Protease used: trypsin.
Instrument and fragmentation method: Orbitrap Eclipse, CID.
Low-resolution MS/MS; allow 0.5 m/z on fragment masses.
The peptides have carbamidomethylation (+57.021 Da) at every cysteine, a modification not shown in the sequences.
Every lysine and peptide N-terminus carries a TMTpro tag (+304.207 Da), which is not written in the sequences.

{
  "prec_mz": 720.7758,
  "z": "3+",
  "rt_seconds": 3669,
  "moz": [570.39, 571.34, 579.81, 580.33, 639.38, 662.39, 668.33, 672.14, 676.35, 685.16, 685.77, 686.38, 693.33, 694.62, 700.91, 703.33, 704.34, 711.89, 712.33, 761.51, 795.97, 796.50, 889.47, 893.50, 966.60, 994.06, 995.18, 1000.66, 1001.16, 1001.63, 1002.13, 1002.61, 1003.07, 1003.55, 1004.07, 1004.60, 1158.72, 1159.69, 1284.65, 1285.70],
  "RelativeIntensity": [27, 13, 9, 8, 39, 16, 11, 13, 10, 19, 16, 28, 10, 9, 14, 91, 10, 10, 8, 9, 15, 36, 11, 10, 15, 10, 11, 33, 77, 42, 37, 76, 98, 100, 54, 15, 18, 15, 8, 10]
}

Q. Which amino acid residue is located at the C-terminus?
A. Arginine, i.e. R.

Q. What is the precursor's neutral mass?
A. 2159.306 Da, i.e. (m/z − 1.00728) × 3.

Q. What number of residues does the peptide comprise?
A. Its length is 16 residues.

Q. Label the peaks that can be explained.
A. y7 or b7 1002.61; y6 570.39; y9 or b9 1158.72; b4 662.39; b10^2 795.97; y11^2 700.91; y6 isotope 571.34; b6 889.47; y15^2 893.50; b15^2 994.06; b5 761.51; y9^2 or b9^2 579.81

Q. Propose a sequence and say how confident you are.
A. AQTGVQIGVKPAGGIR
ID confidence: confident
Alternative assignments: none

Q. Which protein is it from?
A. Deoxyribose-phosphate aldolase (KY5_5046c, A0A291QF07), residues 239 to 254.